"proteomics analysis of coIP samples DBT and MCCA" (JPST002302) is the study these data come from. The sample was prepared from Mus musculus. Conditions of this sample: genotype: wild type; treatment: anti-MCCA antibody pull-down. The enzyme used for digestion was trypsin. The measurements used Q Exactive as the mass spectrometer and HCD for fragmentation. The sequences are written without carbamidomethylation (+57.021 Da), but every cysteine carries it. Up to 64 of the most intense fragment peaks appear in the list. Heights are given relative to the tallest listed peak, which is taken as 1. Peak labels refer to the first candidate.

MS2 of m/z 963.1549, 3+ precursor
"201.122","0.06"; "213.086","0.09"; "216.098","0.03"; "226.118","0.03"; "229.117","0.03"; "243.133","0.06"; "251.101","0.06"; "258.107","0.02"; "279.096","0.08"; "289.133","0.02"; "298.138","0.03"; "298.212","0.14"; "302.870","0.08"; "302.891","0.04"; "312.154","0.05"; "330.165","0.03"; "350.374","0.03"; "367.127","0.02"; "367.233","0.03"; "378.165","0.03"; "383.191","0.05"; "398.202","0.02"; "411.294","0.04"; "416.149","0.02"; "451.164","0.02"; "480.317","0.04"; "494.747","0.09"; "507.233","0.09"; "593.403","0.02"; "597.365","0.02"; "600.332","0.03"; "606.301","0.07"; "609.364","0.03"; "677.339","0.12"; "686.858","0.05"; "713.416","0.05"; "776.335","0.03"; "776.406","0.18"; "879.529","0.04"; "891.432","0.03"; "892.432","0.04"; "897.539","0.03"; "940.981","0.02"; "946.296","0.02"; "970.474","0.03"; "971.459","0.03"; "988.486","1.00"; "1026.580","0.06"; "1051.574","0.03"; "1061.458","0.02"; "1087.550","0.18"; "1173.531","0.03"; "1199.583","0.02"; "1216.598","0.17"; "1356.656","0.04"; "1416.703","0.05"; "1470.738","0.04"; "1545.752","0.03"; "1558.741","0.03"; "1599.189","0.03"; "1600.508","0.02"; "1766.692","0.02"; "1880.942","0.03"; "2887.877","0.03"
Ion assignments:
507.23	y4
606.30	y5 +V
677.34	y6 +A
776.41	y7 +V
891.43	y8 +D
988.49	y9 +P
494.75	y9++
1087.55	y10 +V
1216.60	y11 +E
1416.70	y13 +SL
1545.75	y14 +E
298.21	b3 +ALL
411.29	b4 +L
713.42	b7 +SQS
897.54	b9 +LA
1026.58	b10 +E
289.13	y2-NH3
330.17	y6-H2O++
970.47	y9-H2O
971.46	y9-NH3
480.32	b5-H2O
609.36	b6-NH3
879.53	b9-H2O
201.12	int(LS)
213.09	int(PD)
216.10	int(SQ)
229.12	int(VE)
243.13	int(LE)
258.11	int(AEG)
312.15	int(VPD)
383.19	int(PDVA)
Rank 1: ALLLSQSLAEGCVESLEVPDVAVSNMR
Chance of being right: 99%
Share of listed intensity explained: 74%
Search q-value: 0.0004
Protein's organism: Mus musculus
Residues the ladder does not order: A1-L3, S5-S7, L8-A9, G11-V13, S15-L16, S24-R27